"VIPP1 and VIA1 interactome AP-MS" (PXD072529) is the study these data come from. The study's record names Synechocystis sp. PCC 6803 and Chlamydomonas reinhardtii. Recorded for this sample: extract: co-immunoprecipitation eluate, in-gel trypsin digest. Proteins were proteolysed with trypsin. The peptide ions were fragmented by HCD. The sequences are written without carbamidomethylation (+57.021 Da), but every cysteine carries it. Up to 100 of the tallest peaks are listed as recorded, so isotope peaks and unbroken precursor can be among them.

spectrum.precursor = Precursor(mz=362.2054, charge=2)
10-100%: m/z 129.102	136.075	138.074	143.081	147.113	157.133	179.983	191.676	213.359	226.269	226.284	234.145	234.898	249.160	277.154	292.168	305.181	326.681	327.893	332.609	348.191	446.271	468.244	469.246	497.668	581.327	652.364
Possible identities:
#1 AALYASK	99%
Mods: none | Molecular formula: C33H54N8O10 | Precursor mass error: -0.1 ppm | Share of listed intensity explained: 66% | Backbone bonds with an ion: 6 of 6 | Neutral mass: 722.396 Da | Residues whose order the peaks leave open: none
Fragment matches: y1-H2O 129.102; Y immonium 136.075; b2 143.081; y1 147.113; y2 234.145; int. LY-CO 249.160; int. LY 277.154; y3 305.181; int. ALY 348.191; y4 468.244; y4 M+1 469.246; y5 581.327; y6 652.364